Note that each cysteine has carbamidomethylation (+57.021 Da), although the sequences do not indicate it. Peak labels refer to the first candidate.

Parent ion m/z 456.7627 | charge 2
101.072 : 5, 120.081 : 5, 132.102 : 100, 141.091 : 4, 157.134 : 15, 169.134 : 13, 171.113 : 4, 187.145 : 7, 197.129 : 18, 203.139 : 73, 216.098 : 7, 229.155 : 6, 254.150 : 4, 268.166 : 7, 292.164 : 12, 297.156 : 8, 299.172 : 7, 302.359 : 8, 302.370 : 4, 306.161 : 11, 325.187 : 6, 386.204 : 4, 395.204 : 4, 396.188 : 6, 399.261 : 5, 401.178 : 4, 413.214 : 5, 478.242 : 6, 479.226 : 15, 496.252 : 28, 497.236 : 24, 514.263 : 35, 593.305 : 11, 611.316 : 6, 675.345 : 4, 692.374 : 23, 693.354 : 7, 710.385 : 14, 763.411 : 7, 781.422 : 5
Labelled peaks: 101.072 is a1+, 132.102 is y1+, 169.134 is int(PV-CO), 171.113 is int(GI), 197.129 is int(PV), 203.139 is y2+, 216.098 is int(NT), 268.166 is int(PVA), 299.172 is b3+, 386.204 is int(GINT), 395.204 is b4-H2O+, 396.188 is b4-NH3+, 399.261 is y4+, 413.214 is b4+, 496.252 is b5-H2O+, 497.236 is b5-NH3+, 514.263 is b5+, 593.305 is b6-H2O+, 611.316 is b6+, 692.374 is b7-H2O+, 693.354 is b7-NH3+, 710.385 is b7+, 763.411 is b8-H2O+, 781.422 is b8+
Rank 1: QGINTPVAL
Confidence: 99%
Backbone bonds with an ion: 6 of 8; Neutral mass: 911.511 Da; Specificity: one end was not made by the enzyme

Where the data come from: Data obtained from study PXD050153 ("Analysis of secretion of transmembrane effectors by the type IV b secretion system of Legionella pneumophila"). The sample was obtained from Legionella pneumophila. Digestion of the proteins employed trypsin. Measured on Q Exactive (HCD).